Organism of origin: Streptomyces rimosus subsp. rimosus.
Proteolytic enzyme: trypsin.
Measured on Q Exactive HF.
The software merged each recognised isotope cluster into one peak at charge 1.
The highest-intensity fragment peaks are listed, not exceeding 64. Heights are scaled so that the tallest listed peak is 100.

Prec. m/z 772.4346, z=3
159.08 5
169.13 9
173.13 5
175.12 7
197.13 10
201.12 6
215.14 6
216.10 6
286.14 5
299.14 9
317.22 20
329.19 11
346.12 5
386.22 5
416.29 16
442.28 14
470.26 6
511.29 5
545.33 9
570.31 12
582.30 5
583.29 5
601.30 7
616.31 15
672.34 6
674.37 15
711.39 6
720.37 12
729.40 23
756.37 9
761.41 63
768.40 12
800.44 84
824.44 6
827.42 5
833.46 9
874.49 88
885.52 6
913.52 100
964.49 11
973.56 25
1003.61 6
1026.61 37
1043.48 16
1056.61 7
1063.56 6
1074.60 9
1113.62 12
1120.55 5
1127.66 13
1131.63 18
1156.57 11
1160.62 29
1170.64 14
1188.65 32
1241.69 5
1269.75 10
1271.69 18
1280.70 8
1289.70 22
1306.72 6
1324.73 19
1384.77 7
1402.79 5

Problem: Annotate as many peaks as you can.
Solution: 317.22 is y3, 416.29 is y4, 545.33 is y5, 674.37 is y6, 761.41 is y7, 874.49 is y8, 973.56 is y9, 1074.60 is y10, 1131.63 is y11, 1188.65 is y12, 1289.70 is y13, 1402.79 is y14, 616.31 is b6, 729.40 is b7, 800.44 is b8, 913.52 is b9, 1026.61 is b10, 1127.66 is b11, 1241.69 is b13, 1113.62 is y11-H2O, 1170.64 is y12-H2O, 1271.69 is y13-H2O, 1384.77 is y14-H2O, 711.39 is b7-H2O, 1324.73 is b14-H2O, 885.52 is a9, 159.08 is internal-TG, 173.13 is internal-TV-CO, 197.13 is internal-LT-H2O, 201.12 is internal-TV, 215.14 is internal-LT, 216.10 is internal-TGG, 286.14 is internal-LGD, 346.12 is internal-SEE

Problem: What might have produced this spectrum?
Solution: KAMLGDIAILTGGTVISEEVGLK (0.99)

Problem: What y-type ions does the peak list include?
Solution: y3, y4, y5, y6, y7, y8, y9, y10, y11, y12, y13 and y14.

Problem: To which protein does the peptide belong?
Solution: Chaperonin GroEL (groL1, A0ABY3Z162), residues 284 to 306.

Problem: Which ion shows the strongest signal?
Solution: It is b9 at m/z 913.52: the first 9 residues (KAMLGDIAI), charge 1+.

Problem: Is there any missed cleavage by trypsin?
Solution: Cleavage did not occur after K1; the total is 1.